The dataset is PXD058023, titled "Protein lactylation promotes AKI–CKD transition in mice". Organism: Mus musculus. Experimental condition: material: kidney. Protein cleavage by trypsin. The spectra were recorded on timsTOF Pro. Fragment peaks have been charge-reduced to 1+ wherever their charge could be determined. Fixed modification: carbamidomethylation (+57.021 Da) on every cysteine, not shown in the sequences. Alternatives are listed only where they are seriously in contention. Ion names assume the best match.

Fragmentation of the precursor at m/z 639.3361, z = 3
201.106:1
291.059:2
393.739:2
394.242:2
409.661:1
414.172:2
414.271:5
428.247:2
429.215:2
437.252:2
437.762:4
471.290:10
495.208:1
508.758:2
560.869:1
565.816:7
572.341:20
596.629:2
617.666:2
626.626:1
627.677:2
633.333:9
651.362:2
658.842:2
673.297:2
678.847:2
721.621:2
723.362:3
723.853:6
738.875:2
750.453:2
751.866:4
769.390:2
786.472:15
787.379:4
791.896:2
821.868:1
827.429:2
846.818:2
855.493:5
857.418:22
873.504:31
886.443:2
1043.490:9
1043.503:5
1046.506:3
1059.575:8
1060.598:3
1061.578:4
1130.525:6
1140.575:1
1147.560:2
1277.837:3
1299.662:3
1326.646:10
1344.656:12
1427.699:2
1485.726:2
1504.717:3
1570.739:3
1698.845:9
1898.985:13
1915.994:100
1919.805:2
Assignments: y4 (414.27), y5 (471.29), y6 (572.34), y7 (786.47), y7^2 (393.74), y8 (873.50), y8^2 (437.25), y9 (1059.58), y10^2 (565.82), b3 (414.17), b6 (673.30), b8 (857.42), b8^2 (429.22), b9 (1043.49), b10 (1130.53), b11 (1344.66), b12^2 (723.36), b13^2 (751.87), b15 (1698.85), y8-H2O (855.49), y8-H2O^2 (428.25), b11-H2O (1326.65), b12-H2O (1427.70), precursor-H2O^3 (633.33), precursor (1915.99)
Plausible peptides:
#1 EFHTTGLAWSK[hydroxyisobutyryl]TGPVAK (prob. 90%)
Calculated mass: 1914.9840 Da
Precursor error: +1.3 ppm
Explained intensity: 75%
Bond coverage: 10 of 16
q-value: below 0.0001
Protein's organism: Mus musculus
Observed mass: 1914.986 Da